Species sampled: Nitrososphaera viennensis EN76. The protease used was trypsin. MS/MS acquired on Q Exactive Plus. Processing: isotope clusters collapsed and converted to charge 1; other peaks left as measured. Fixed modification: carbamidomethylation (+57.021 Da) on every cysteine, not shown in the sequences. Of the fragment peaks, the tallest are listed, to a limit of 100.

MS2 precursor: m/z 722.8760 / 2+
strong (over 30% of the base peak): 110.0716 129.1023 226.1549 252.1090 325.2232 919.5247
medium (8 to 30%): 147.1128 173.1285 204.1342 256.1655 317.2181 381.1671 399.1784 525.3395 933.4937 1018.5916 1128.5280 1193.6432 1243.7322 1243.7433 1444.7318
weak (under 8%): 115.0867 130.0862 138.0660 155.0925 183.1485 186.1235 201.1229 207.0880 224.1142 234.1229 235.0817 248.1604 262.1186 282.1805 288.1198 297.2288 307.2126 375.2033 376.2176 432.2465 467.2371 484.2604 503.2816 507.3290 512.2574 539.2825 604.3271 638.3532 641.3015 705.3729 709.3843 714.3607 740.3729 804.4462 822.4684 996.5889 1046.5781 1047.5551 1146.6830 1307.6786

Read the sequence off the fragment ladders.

Precursor record: m/z 722.8760 | charge 2+ | neutral mass 1443.737 Da.

Take water plus a proton (19.018) as the start and read the y series from the C-terminus:
y1 147.1128: +128.0950 = K
y2 204.1342: +57.0214 = G
y3 317.2181: +113.0839 = L/I
y4 432.2465: +115.0284 = D
y5 503.2816: +71.0351 = A
y6 604.3271: +101.0455 = T
y7 705.3729: +101.0458 = T
y8 804.4462: +99.0733 = V
y9 933.4937: +129.0475 = E
y10 1046.5781: +113.0844 = L/I
y11 1193.6432: +147.0651 = F
y12 1307.6786: +114.0354 = N
Last y ion to whole peptide (MH+): 137.07 = H

b ladder, read from the N-terminal end, beginning with a proton (1.007):
b2 252.1090: +251.1017 = possibly H + N
b3 399.1784: +147.0694 = F
b4 512.2574: +113.0790 = L/I
b5 641.3015: +129.0441 = E
b6 740.3729: +99.0714 = V
b 1128.5280: +388.1551 = an unresolved gap
What is left from the last b ion to MH+ less water: 298.21 = an unresolved gap

The peptide assignment is HNFIEVTTADLGK, for which the calculated mass is 1443.736 Da. Caveat: nothing in these steps tells L from I.

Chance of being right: 99%
Fragment annotation: 110.0716 is H immonium | 252.1090 is b2 | 129.1023 is y1-H2O | 204.1342 is y2 | 317.2181 is y3 | 147.1128 is y1 | 1193.6432 is y11 | 399.1784 is b3 | 1128.5280 is b10 | 381.1671 is b3-H2O | 933.4937 is y9 | 1307.6786 is y12 | 705.3729 is y7 | 1046.5781 is y10 | 740.3729 is b6 | 432.2465 is y4 | 235.0817 is b2-NH3 | 804.4462 is y8 | 186.1235 is y2-H2O | 130.0862 is y1-NH3 | 641.3015 is b5 | 512.2574 is b4 | 503.2816 is y5 | 604.3271 is y6 | 224.1142 is a2 | 288.1198 is internal TAD | 714.3607 is p-NH3^2 | 375.2033 is internal NFI